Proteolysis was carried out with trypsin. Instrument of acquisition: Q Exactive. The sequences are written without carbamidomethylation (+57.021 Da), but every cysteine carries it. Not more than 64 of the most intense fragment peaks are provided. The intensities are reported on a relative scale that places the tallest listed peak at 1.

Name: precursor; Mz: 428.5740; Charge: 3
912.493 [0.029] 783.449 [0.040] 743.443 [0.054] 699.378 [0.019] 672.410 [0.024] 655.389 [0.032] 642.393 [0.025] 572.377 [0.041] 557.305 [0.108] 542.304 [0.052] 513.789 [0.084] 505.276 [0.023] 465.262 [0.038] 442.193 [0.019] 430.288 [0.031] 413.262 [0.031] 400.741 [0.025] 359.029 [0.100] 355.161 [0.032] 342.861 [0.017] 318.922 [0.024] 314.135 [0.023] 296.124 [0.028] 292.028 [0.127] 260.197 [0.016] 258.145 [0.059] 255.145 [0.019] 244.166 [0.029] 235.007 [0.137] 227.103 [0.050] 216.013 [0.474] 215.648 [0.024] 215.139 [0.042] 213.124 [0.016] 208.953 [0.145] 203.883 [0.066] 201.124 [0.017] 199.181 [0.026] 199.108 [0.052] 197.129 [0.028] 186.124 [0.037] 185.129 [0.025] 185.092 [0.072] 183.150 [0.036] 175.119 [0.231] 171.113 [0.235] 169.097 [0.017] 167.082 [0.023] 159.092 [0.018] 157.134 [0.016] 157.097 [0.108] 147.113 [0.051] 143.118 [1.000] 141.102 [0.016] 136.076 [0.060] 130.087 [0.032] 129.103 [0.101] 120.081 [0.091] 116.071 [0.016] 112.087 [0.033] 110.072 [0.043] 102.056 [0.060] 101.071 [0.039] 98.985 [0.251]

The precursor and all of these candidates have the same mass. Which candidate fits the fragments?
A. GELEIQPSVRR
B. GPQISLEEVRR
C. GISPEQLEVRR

Option C. Matched fragment ions of the b and y series: 3 for A, 3 for B and 10 for C.

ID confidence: almost certain
Fragment annotation: 101.071 -> imm(Q); 102.056 -> imm(E); 112.087 -> imm(R-NH3); 143.118 -> a2; 157.097 -> int SP-CO; 167.082 -> int SP-H2O; 171.113 -> b2; 175.119 -> y1; 185.092 -> int SP; 199.108 -> int PE-CO; 201.124 -> int IS; 215.648 -> y3^2; 227.103 -> int PE; 258.145 -> b3; 296.124 -> int SPE-H2O; 314.135 -> int SPE; 342.861 -> y8^3; 355.161 -> int PEQ; 400.741 -> y6^2; 413.262 -> y3-NH3; 430.288 -> y3; 442.193 -> int SPEQ; 465.262 -> y7^2; 505.276 -> y8-NH3^2; 513.789 -> y8^2; 542.304 -> y4-NH3; 557.305 -> y9^2; 655.389 -> y5-NH3; 672.410 -> y5; 783.449 -> y6-NH3; 912.493 -> y7-NH3